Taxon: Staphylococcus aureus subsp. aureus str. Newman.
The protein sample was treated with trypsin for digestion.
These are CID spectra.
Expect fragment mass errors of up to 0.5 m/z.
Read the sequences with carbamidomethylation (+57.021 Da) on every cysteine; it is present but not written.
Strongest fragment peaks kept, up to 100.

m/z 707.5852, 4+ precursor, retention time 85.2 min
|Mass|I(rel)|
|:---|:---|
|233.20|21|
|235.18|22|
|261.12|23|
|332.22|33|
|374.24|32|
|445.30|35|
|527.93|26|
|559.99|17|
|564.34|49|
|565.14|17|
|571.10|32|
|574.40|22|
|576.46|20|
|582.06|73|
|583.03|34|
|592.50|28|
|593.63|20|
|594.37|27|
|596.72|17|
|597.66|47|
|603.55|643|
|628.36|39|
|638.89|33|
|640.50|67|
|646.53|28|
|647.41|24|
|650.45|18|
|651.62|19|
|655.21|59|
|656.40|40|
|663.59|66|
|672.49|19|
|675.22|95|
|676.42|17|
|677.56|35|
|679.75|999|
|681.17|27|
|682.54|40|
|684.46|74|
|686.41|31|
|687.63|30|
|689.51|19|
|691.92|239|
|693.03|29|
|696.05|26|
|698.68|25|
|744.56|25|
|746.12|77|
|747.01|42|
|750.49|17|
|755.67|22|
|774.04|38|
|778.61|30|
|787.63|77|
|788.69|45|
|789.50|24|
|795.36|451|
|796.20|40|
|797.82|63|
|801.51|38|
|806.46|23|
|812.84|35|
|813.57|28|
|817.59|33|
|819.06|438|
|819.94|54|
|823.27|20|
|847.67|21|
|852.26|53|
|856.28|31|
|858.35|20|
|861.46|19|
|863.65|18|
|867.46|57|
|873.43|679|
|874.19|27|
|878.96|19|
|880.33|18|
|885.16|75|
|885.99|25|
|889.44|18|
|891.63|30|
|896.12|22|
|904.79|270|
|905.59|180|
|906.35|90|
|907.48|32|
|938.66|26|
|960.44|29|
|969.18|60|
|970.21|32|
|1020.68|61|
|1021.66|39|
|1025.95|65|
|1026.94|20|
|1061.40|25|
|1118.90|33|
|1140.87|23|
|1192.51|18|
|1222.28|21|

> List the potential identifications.
LPYAFDALEPHFDKETM(+15.99)EIHHDR, probability 99%

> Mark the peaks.
b3 = 374.24, b4 = 445.30, y14^3 = 603.55, y19^3 = 795.36, y6 = 806.46, y20^3 = 819.06, y21^3 or b8-18 = 873.43, y14^2 = 904.79